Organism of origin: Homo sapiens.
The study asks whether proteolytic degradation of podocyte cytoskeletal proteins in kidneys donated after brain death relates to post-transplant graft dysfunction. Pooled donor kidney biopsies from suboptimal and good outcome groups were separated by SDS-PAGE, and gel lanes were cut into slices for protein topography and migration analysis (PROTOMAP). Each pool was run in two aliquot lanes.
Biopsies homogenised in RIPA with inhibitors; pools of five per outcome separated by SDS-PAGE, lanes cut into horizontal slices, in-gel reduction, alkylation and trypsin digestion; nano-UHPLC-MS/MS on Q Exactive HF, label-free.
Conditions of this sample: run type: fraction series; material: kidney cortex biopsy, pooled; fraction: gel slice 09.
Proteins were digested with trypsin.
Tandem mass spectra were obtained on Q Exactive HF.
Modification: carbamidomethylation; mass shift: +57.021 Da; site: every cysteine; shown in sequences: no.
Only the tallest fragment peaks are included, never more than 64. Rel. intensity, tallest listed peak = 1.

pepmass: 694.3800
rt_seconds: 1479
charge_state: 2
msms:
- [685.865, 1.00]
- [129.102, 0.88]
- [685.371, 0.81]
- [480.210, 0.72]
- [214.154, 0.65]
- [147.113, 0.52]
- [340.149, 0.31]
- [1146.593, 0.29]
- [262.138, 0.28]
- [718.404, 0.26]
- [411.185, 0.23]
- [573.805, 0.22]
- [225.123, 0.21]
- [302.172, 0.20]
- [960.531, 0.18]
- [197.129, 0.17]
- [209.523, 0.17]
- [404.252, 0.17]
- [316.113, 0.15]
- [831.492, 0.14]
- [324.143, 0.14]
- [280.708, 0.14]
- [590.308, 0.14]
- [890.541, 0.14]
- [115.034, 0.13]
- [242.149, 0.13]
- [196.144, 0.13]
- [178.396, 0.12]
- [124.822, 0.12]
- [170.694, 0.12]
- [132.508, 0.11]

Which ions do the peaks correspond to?
147.113 -> y(1), 404.252 -> y(3), 590.308 -> y(5), 718.404 -> y(6), 831.492 -> y(7), 960.531 -> y(8), 1146.593 -> y(10), 573.805 -> y(10)^2, 242.149 -> b(2), 129.102 -> y(1)-H2O, 225.123 -> b(2)-NH3, 340.149 -> b(3)-NH3, 411.185 -> b(4)-NH3, 214.154 -> a(2), 685.371 -> prec-H2O^2, 685.865 -> prec-NH3^2, 316.113 -> DAE internal

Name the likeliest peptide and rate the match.
QLDAEIKADKEK
Confidence: 0.90
Lower-ranked matches: none in contention

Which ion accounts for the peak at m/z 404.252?
Ion: y(3). m/z: 404.252. Corresponds to the last 3 residues (KEK), charge 1+.

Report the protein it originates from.
WD repeat-containing protein 91 (WDR91, A4D1P6), residues 27 to 38.

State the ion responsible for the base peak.
For m/z 685.865, the assignment is prec-NH3^2: the whole peptide after loss of ammonia.

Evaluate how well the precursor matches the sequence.
The error is +7.2 ppm, given a calculated m/z of 694.3750.